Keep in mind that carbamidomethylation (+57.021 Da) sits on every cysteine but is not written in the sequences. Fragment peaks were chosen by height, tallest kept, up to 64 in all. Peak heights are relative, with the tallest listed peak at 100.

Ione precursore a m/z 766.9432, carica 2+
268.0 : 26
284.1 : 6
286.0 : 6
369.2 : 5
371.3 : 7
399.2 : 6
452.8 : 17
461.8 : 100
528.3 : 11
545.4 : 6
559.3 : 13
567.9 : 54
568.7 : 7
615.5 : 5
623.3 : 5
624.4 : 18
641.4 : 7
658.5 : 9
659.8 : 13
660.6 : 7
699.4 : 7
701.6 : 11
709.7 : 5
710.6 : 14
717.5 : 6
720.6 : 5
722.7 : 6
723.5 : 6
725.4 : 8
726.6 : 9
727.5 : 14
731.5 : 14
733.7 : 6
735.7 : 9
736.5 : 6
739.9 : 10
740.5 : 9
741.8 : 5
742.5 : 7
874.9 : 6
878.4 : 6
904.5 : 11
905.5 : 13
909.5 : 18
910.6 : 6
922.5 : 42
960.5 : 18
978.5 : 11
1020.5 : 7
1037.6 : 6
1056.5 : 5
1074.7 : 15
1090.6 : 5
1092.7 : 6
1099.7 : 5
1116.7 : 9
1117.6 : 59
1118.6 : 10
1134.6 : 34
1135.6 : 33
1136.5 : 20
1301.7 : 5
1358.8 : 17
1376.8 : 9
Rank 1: LTALPDYTLTLRR
Estimated probability: 99%
Modified residues: none | Molecular formula: C69H117N19O20 | Precursor mass error: -0.2 ppm | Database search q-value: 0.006 | Observed mass: 1531.872 Da | Order not fixed by the main ion series: Y7-T8, T10-R12
Ions assigned:
| m/z | ion |
|---|---|
| 545.4 | y4 |
| 658.5 | y5 +L |
| 922.5 | y7 +YT |
| 461.8 | y7^2 |
| 1037.6 | y8 +D |
| 1134.6 | y9 +P |
| 567.9 | y9^2 |
| 624.4 | y10^2 +L |
| 659.8 | y11^2 +A |
| 710.6 | y12^2 +T |
| 286.0 | b3 +LTA |
| 399.2 | b4 +L |
| 1358.8 | b12 |
| 528.3 | y4-17 |
| 641.4 | y5-17 |
| 742.5 | y6-17 |
| 904.5 | y7-18 |
| 905.5 | y7-17 |
| 452.8 | y7-18^2 |
| 1020.5 | y8-17 |
| 1116.7 | y9-18 |
| 1117.6 | y9-17 |
| 1301.7 | y11-17 |
| 701.6 | y12-18^2 |
| 268.0 | b3-18 |
| 371.3 | a4 |
| 960.5 | a9 |
| 1118.6 | y9-17 isotope |

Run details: Organisms in this study: Mus musculus and Rattus norvegicus. Sample conditions: material: brain membrane fraction; treatment: affinity purification with anti-GBRA1; method: Orbitrap Elite, CID top10. The protein sample was treated with trypsin for digestion. Fragment masses are of low resolution, good to about 0.5 m/z.